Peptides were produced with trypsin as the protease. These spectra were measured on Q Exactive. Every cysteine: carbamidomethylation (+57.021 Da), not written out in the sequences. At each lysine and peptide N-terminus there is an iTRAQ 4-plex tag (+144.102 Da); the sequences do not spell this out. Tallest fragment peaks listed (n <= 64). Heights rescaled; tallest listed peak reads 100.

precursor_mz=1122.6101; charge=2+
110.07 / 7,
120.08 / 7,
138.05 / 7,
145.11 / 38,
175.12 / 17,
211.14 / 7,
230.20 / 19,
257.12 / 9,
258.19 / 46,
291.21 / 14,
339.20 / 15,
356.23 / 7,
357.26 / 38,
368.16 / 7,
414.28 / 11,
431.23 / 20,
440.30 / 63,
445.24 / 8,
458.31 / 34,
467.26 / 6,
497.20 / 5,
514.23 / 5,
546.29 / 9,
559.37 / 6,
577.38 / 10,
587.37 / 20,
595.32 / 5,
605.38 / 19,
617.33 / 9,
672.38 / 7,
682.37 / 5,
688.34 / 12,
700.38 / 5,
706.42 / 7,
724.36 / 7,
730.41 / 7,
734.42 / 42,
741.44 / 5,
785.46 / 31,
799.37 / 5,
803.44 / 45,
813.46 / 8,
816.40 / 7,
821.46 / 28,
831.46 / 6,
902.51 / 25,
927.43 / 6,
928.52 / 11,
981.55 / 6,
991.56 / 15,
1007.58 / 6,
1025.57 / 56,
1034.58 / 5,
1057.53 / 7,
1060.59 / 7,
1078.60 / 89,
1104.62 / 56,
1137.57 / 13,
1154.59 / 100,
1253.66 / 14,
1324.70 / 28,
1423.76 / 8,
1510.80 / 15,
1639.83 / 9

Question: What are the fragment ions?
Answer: 175.12 is y1; 431.23 is y3; 688.34 is y6; 816.40 is y7; 1057.53 is y9; 1154.59 is y10; 1253.66 is y11; 1324.70 is y12; 1423.76 is y13; 1510.80 is y14; 1639.83 is y15; 258.19 is b1; 357.26 is b2; 458.31 is b3; 605.38 is b4; 734.42 is b5; 821.46 is b6; 991.56 is b8; 799.37 is y7-NH3; 927.43 is y8-NH3; 1137.57 is y10-NH3; 440.30 is b3-H2O; 587.37 is b4-H2O; 803.44 is b6-H2O; 902.51 is b7-H2O; 230.20 is a1; 577.38 is a4; 706.42 is a5; 211.14 is internal-PL; 257.12 is internal-QQ; 339.20 is internal-PLQ; 467.26 is internal-PLQQ; 595.32 is internal-PLQQGA; 120.08 is F immonium; 145.11 is whole tag

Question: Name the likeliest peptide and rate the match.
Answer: {"LVTFESVAVPLQQGAEQQR": 0.99}

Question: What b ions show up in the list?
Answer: b1, b2, b3, b4, b5, b6 and b8.

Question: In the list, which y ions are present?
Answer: y1, y3, y6, y7, y9, y10, y11, y12, y13, y14 and y15.

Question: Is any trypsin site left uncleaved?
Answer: Missed sites: 0.